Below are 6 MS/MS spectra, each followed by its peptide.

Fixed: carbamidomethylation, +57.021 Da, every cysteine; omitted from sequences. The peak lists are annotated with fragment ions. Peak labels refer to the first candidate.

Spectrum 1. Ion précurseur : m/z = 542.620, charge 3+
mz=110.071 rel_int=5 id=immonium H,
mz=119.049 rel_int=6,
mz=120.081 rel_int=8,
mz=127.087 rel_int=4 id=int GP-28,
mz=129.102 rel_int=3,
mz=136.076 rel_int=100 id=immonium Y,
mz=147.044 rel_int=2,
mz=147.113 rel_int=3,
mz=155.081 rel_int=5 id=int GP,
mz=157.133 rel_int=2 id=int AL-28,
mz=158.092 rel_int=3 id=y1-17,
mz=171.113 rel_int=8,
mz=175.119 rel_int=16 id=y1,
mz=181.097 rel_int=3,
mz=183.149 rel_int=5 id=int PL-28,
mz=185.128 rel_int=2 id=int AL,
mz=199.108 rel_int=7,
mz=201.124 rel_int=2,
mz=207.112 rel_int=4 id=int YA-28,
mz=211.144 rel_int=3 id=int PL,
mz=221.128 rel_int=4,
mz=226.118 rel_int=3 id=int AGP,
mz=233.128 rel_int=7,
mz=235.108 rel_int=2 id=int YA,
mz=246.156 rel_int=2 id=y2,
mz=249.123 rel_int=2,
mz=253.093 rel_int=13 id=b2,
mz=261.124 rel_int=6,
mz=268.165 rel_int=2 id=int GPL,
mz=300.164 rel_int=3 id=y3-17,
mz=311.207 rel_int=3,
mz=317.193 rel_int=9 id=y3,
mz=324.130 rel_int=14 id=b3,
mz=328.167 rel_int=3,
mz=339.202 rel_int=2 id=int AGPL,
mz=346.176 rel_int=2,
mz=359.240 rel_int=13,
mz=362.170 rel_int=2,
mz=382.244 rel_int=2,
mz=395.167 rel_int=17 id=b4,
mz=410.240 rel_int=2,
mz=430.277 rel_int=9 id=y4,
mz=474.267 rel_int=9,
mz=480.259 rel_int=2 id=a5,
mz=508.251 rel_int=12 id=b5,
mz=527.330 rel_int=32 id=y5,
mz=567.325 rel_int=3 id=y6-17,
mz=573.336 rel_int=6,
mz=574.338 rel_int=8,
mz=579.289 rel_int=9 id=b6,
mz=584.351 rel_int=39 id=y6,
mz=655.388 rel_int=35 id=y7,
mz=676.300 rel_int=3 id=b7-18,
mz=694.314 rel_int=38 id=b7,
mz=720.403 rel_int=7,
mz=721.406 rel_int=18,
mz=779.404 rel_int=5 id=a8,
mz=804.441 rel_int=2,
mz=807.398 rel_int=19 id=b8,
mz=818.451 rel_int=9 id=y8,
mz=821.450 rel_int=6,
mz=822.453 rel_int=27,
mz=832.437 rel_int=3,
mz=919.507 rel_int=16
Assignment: DHAALADLYAGPLAAR as its M+1 isotope
Estimated confidence: firm, 99%
Intensity explained: 70%
Backbone bonds with an ion: 14 of 15

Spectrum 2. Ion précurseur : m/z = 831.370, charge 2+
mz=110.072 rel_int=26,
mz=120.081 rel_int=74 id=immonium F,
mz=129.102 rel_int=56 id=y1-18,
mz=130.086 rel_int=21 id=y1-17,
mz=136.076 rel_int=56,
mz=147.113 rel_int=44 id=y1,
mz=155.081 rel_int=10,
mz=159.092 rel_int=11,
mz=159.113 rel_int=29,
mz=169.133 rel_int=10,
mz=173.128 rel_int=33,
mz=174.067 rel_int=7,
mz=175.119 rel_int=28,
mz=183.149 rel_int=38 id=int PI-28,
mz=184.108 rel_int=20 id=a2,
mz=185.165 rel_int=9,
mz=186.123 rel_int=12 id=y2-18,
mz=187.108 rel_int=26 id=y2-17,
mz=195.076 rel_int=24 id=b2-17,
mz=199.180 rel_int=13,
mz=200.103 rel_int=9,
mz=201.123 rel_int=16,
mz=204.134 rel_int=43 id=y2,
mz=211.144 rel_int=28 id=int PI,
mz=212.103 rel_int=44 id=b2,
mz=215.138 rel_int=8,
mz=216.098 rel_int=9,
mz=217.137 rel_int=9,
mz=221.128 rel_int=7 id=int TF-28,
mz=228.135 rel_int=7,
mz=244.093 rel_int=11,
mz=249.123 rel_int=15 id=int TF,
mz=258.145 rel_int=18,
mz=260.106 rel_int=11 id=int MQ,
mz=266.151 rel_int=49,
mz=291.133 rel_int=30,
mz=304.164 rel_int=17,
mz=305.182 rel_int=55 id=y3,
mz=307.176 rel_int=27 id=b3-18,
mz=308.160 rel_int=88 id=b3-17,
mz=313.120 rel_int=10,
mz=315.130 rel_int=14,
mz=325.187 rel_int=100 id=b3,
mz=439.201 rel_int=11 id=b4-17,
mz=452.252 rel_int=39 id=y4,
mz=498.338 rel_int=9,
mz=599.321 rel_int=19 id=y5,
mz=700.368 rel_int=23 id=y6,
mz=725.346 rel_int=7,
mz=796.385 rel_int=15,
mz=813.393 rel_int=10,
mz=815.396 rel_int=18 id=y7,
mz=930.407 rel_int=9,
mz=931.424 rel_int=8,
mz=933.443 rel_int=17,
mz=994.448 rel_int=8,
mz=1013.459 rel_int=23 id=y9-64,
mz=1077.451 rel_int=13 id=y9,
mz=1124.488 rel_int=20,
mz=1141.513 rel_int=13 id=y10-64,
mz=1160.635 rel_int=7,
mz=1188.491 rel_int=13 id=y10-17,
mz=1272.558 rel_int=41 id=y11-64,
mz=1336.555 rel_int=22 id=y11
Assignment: NPIMQM(+15.99)DDTFFTGK as its M+1 isotope
Estimated confidence: firm, 99%
Intensity explained: 64%
Backbone bonds with an ion: 10 of 13
Taxon: Spodoptera frugiperda

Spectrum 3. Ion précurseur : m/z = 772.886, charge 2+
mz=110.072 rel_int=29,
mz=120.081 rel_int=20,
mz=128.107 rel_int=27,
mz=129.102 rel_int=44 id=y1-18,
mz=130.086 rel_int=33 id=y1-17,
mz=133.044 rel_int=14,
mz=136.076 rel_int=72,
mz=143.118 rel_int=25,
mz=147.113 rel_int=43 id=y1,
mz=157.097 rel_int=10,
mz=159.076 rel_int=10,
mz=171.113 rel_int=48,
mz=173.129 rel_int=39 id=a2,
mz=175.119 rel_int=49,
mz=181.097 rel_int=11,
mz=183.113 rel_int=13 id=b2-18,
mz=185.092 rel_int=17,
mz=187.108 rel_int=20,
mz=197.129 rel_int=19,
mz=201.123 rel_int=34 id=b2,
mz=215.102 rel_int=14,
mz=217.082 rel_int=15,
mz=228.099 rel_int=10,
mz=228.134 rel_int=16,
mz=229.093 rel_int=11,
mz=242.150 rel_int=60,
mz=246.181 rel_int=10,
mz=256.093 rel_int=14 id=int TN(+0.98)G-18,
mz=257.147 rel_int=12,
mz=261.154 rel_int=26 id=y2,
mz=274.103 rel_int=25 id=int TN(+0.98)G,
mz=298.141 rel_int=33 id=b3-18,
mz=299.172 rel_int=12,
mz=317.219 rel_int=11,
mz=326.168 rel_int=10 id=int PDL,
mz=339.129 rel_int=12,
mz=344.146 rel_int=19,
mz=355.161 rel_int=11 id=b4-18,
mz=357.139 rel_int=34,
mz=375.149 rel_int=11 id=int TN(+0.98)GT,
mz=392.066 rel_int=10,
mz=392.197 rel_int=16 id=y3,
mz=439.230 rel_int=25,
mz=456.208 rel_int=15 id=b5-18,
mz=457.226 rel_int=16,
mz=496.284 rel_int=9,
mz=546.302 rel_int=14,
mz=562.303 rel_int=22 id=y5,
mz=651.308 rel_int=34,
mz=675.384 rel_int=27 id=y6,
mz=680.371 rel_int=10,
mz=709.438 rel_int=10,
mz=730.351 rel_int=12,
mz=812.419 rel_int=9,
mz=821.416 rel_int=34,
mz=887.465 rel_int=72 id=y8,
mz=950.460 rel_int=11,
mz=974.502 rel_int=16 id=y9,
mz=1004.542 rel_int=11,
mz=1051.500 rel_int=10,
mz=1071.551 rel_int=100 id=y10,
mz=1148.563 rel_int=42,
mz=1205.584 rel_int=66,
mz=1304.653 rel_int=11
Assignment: VTN(+0.98)GTPSPDLGLMNK
Estimated confidence: firm, 98%
Intensity explained: 39%
Backbone bonds with an ion: 9 of 14
Taxon: Spodoptera frugiperda

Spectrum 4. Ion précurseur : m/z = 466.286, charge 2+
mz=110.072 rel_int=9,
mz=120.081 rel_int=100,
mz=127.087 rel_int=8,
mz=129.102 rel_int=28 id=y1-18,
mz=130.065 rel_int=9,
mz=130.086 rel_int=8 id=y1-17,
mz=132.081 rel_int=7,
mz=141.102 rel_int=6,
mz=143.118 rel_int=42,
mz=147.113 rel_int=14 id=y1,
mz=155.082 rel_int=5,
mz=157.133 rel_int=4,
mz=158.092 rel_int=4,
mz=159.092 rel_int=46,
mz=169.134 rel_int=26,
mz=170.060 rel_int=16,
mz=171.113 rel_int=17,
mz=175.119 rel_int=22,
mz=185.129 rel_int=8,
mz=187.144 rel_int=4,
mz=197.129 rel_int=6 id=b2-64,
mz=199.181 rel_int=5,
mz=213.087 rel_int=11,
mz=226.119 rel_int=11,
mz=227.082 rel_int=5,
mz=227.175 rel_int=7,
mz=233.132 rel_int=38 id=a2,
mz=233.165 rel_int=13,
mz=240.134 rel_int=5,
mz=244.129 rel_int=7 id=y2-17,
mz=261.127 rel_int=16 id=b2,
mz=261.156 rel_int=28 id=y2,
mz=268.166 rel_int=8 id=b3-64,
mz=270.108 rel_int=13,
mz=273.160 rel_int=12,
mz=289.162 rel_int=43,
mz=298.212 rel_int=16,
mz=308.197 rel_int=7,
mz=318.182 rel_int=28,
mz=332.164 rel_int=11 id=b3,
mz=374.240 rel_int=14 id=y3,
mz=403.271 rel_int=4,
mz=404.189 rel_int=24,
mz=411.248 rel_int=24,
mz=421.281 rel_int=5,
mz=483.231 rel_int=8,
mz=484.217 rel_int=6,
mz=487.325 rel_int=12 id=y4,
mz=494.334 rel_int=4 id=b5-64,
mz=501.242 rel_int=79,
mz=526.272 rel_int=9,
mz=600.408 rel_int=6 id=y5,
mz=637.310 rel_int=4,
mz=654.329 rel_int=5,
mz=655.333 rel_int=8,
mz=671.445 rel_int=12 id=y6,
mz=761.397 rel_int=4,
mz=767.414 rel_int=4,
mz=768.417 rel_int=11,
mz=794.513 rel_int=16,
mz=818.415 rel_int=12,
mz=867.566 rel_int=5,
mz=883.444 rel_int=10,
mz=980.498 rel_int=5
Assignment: M(+15.99)LAILLNK
Estimated confidence: firm, 99%
Intensity explained: 22%
Backbone bonds with an ion: 6 of 7
Taxon: Spodoptera frugiperda
Termini: one end was not made by the enzyme

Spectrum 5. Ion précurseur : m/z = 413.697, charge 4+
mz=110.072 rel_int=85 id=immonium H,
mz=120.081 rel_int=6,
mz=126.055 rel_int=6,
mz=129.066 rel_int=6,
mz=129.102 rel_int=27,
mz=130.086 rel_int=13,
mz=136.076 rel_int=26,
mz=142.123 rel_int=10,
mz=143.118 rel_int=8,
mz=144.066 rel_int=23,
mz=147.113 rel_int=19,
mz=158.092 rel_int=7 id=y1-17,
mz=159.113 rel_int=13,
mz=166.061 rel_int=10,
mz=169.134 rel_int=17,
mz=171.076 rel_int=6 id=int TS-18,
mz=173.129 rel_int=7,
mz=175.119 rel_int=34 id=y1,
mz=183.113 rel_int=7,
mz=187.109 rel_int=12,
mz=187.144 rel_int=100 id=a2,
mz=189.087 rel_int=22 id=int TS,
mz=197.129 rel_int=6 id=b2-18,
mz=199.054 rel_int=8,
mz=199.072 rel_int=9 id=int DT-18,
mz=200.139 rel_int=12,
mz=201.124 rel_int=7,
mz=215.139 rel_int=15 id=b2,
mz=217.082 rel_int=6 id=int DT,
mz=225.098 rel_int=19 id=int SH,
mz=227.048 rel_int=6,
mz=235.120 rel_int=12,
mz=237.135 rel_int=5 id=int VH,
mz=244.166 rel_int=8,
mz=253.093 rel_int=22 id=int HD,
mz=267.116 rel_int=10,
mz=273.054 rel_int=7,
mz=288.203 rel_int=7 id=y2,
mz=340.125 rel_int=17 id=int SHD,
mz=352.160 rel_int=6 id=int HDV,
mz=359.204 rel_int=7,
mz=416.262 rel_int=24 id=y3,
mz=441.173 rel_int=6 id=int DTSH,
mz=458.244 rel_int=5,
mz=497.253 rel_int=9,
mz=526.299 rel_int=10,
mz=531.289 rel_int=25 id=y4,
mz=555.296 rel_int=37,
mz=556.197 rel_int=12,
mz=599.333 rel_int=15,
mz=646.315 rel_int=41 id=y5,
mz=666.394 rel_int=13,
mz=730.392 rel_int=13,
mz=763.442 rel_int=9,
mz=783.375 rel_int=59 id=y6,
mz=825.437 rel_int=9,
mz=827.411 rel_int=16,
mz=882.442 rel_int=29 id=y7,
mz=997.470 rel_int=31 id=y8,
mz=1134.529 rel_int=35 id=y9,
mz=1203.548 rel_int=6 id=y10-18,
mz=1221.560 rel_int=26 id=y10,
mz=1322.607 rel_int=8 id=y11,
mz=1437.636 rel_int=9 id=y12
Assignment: TIDTSHDVHDDQLR
Estimated confidence: firm, 99%
Intensity explained: 61%
Backbone bonds with an ion: 12 of 13
Taxon: Spodoptera frugiperda
Termini: one end was not made by the enzyme

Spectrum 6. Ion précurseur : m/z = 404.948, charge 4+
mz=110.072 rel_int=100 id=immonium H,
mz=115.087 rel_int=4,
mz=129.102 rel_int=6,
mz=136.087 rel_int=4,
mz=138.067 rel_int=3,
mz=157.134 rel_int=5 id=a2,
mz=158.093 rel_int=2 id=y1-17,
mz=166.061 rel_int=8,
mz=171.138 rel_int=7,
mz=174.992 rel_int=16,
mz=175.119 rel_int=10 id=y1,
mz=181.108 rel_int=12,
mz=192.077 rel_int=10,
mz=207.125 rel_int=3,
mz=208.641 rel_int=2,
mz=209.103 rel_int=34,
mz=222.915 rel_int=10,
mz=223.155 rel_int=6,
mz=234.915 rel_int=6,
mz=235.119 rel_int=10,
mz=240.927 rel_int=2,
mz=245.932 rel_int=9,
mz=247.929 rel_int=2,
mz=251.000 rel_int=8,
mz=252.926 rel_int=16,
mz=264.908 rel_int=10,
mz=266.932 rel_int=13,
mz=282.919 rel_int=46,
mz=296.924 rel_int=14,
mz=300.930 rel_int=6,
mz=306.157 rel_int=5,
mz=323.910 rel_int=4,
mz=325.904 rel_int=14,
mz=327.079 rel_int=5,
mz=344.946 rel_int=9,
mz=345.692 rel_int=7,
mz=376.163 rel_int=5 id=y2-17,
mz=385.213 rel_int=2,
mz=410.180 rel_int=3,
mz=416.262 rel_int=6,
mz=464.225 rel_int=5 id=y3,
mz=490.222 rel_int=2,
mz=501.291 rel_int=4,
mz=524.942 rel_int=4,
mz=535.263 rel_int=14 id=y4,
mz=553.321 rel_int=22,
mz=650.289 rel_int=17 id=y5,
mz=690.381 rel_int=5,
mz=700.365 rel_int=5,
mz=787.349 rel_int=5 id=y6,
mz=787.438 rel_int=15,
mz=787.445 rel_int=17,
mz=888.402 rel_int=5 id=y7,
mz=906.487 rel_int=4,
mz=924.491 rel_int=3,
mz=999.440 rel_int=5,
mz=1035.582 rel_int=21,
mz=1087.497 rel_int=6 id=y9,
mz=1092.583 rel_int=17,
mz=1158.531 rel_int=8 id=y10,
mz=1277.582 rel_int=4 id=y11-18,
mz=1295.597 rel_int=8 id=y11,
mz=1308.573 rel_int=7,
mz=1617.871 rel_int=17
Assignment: LAHHAAQTHDAAW(+31.99)R
Estimated confidence: good, 90%
Intensity explained: 29%
Backbone bonds with an ion: 9 of 13

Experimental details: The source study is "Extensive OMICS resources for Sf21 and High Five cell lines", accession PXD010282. Species in the dataset: Spodoptera frugiperda and Trichoplusia ni. Proteolysis: trypsin. These are deconvoluted peaks, so an ion of higher charge, the precursor included, can appear at its 1+ m/z.